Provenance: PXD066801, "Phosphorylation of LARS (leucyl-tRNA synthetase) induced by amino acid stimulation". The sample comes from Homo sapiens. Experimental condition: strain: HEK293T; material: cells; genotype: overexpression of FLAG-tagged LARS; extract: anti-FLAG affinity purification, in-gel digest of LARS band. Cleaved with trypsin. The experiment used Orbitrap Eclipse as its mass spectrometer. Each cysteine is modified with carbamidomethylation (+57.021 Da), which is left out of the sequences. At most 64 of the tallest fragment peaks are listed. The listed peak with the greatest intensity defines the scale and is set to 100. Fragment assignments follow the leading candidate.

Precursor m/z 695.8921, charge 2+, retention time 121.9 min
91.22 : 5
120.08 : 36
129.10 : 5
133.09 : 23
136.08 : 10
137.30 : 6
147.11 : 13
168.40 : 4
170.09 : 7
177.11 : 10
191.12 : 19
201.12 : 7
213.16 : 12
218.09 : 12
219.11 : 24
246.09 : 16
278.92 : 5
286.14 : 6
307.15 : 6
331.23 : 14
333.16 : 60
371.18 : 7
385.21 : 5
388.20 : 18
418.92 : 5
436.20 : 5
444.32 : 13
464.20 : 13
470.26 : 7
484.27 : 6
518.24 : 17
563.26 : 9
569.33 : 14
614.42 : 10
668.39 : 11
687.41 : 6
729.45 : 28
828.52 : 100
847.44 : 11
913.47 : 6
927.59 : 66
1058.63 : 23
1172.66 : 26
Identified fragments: 147.11 y_1 | 331.23 y_3 | 444.32 y_4 | 614.42 y_6 | 729.45 y_7 | 828.52 y_8 | 927.59 y_9 | 1058.63 y_10 | 1172.66 y_11 | 219.11 b_2 | 333.16 b_3 | 464.20 b_4 | 563.26 b_5 | 129.10 y_1-H2O | 191.12 a_2 | 436.20 a_4 | 213.16 internal VL | 218.09 internal NM-CO | 246.09 internal NM | 286.14 internal VDA | 385.21 internal VVDA | 120.08 imm F
Interpretation: FANMVVDAVLAIK (prob. 99%)
Formula: C64H107N15O17S; Calculated monoisotopic mass: 1389.7690 Da; Error: +0.5 ppm; Explained intensity: 73%; Backbone bonds with an ion: 9 of 12; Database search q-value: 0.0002; Observed mass: 1389.770 Da; Termini: one end was not made by the enzyme; Stretches of unproven order: F1-A2, A8-V9, A11-I12